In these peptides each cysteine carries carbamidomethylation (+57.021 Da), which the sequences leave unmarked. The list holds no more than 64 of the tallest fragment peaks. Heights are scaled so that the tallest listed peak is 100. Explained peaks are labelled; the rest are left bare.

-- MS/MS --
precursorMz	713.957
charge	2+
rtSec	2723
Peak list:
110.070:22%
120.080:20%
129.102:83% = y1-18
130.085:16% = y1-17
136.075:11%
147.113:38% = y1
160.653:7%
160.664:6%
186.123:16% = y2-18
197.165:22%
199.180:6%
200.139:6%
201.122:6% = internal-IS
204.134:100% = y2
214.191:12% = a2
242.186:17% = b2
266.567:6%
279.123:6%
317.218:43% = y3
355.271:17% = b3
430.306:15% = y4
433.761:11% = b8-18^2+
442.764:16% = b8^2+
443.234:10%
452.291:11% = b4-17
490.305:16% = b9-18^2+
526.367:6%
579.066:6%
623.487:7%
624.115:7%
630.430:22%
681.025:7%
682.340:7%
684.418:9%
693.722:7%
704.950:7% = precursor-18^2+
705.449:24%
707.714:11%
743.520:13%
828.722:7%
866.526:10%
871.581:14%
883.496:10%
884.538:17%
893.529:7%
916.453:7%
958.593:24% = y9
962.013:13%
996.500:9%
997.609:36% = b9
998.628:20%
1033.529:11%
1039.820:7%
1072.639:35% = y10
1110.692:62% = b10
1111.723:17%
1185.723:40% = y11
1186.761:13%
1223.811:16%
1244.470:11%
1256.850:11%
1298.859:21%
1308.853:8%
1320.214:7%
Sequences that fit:
1. KLINSQISLLIGK, probability 0.90
Modified residues: none
Chemical formula: C65H119N17O18
Theoretical neutral mass: 1425.8919 Da
Protein: Phosphatidylinositol 4,5-bisphosphate 3-kinase catalytic subunit delta isoform (PIK3CD, O00329)
Residues: 111-123
Stretches of unproven order: K1-L2, S5-S8

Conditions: The sample was prepared from Homo sapiens. Proteins were cut into peptides with trypsin. Fragmentation was done with HCD.